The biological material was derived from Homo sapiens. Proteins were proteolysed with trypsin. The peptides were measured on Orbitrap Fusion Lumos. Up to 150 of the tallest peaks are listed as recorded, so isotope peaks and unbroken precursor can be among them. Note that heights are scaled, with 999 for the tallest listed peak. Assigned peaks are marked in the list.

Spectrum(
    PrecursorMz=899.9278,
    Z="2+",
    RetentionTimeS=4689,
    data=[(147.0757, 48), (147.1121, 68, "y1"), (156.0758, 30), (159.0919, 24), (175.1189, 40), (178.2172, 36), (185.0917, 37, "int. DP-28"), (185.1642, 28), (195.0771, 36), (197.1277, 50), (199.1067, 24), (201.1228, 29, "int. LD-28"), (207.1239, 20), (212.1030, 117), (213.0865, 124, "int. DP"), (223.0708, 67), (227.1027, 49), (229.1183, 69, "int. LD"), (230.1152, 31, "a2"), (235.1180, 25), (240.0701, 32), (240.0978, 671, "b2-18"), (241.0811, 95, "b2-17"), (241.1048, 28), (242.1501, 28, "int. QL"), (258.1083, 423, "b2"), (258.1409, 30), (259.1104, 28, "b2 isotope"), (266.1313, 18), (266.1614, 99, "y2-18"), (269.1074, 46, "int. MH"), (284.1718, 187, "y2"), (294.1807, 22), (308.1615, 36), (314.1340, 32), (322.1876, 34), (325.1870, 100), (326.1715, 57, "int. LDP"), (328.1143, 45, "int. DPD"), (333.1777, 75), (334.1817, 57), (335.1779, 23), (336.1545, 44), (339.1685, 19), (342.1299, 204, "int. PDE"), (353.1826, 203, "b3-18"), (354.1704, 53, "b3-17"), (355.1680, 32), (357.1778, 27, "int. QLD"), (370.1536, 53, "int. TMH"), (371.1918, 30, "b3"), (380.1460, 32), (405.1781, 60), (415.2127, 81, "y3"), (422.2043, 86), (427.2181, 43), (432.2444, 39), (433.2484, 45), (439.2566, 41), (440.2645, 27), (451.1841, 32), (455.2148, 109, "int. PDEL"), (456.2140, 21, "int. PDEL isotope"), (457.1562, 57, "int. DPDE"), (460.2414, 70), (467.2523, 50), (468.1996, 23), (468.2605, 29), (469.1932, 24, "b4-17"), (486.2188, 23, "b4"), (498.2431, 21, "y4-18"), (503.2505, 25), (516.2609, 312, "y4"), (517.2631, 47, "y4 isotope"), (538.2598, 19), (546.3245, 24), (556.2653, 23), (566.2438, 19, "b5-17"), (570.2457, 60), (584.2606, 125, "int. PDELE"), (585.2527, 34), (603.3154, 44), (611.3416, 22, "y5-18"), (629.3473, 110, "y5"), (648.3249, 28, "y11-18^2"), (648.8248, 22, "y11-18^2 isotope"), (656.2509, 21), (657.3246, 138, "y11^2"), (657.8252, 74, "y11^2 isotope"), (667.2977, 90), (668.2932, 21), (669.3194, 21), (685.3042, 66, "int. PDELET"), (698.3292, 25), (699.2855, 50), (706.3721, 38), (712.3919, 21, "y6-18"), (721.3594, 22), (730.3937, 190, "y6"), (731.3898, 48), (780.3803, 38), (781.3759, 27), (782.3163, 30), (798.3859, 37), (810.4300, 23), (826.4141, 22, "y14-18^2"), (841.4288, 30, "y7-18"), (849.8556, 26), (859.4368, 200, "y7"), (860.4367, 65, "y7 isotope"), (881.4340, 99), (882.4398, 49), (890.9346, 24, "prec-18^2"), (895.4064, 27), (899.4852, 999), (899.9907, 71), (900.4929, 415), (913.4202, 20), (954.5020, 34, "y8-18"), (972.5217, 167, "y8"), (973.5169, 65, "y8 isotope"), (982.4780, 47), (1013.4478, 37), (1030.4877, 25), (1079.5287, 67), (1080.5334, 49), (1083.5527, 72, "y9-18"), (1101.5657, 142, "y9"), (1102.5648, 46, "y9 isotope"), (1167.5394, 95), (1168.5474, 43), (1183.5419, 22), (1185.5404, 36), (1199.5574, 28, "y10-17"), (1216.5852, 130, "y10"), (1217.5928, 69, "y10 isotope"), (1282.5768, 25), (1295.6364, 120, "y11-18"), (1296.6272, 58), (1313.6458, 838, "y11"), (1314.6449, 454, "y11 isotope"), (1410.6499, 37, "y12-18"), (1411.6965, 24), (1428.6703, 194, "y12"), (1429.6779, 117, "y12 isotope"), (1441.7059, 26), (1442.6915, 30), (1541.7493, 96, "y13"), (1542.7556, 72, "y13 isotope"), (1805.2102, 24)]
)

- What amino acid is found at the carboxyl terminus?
  It is lysine (K).

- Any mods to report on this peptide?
  Negative.

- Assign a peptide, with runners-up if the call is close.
  EQLDPDELETITMHK (very strong, 99%)

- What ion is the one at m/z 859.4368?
  The ion y7 gives the peak at m/z 859.4368; it corresponds to the last 7 residues (ETITMHK), charge 1+.